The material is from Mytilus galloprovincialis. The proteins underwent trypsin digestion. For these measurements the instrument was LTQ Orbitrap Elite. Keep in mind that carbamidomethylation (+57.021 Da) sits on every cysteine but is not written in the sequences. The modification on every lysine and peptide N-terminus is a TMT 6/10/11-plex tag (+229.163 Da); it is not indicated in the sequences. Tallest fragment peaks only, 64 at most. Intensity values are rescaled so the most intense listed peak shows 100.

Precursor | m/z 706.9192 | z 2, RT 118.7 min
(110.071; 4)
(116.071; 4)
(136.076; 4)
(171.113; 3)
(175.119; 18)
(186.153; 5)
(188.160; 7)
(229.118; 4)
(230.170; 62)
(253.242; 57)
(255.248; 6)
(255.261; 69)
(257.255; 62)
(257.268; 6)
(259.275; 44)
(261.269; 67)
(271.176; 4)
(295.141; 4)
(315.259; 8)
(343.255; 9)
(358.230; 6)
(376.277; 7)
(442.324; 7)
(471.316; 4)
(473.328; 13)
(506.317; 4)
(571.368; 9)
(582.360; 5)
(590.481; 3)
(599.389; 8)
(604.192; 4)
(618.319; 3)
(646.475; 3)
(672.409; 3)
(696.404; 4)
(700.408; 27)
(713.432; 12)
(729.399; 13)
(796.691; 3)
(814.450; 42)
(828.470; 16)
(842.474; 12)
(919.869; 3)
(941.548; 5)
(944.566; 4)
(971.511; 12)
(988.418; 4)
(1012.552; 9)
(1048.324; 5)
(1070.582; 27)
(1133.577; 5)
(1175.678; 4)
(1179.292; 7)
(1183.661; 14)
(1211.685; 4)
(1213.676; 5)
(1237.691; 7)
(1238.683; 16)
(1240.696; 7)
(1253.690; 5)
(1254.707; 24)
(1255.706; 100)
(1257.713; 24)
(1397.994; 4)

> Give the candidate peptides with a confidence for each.
LVEENPTILR
Probability: 99%

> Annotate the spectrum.
m/z 175.12: y1
m/z 230.17: tag ion
m/z 271.18: y2-NH3
m/z 315.26: a1
m/z 343.26: b1
m/z 442.32: b2
m/z 571.37: b3
m/z 582.36: y5-NH3
m/z 599.39: y5
m/z 672.41: a4
m/z 696.40: y6-NH3
m/z 700.41: b4
m/z 713.43: y6
m/z 814.45: b5
m/z 842.47: y7
m/z 971.51: y8
m/z 1012.55: b7
m/z 1070.58: y9

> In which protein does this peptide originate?
Tropomodulin (MGAL_10B039014, A0A8B6EPT1), residues 315 to 324.

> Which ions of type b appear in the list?
b1, b2, b3, b4, b5 and b7.

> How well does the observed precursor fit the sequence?
Error in ppm: +0.1 (calculated m/z 706.9192).

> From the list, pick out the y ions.
y1, y5, y6, y7, y8 and y9.